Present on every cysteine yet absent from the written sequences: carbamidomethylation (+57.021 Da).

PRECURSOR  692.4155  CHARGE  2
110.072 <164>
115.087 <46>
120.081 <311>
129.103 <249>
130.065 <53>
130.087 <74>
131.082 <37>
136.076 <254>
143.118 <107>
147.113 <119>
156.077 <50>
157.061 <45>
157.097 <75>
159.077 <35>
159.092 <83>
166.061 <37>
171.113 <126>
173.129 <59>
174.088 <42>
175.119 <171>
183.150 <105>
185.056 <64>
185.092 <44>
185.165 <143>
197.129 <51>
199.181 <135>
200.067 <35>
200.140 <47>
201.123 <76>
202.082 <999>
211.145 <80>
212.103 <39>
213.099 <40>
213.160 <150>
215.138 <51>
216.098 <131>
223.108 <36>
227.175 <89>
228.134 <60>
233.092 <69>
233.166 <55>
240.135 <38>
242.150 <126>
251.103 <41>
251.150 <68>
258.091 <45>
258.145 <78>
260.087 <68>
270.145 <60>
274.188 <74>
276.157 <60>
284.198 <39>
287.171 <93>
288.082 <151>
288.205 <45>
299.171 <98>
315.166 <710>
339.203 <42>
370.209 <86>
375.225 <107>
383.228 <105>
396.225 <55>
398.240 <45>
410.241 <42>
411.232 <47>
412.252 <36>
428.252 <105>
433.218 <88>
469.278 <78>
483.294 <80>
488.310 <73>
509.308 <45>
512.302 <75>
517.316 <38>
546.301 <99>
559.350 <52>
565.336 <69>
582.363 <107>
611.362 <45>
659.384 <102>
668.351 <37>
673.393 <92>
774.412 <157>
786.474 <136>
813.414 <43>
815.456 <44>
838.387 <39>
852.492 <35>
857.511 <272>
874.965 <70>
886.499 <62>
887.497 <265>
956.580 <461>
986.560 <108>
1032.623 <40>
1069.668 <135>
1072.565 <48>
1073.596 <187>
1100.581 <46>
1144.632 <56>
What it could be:
1) SNLIVALNALVEK | almost certain, 99%
Formula: C62H110N16O19; Explained intensity: 41%; Bonds covered: 11 of 12; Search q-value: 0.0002; From protein: Glucose-methanol-choline oxidoreductase N-terminal domain-containing protein (GEV33_010676, A0A8J6HCG2); Residues: 1514-1526; Residues the ladder does not order: S1-N2
Labelled peaks:
m/z 202.082: b(2)
m/z 315.166: b(3)
m/z 956.580: y(9)
m/z 857.511: y(8)
m/z 129.103: y(1)-H2O
m/z 786.474: y(7)
m/z 1069.668: y(10)
m/z 147.113: y(1)
m/z 375.225: y(3)
m/z 428.252: b(4)
m/z 299.171: internal ALN
m/z 287.171: a(3)
m/z 673.393: y(6)
m/z 370.209: internal ALNA
m/z 258.145: y(2)-H2O
m/z 130.087: y(1)-NH3
m/z 488.310: y(4)
m/z 185.056: b(2)-NH3
m/z 276.157: y(2)
m/z 559.350: y(5)
m/z 398.240: internal VALN
m/z 509.308: b(5)-H2O
m/z 174.088: a(2)
m/z 410.241: b(4)-H2O
m/z 284.198: internal IVA

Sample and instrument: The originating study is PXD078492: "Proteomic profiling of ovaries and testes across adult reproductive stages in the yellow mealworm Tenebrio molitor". organism=Tenebrio molitor. Sample conditions: material: ovary; time: 1 days post-eclosion. The proteins had been digested by trypsin. The peptide ions were fragmented by HCD; the mass spectrometer was Q Exactive HF.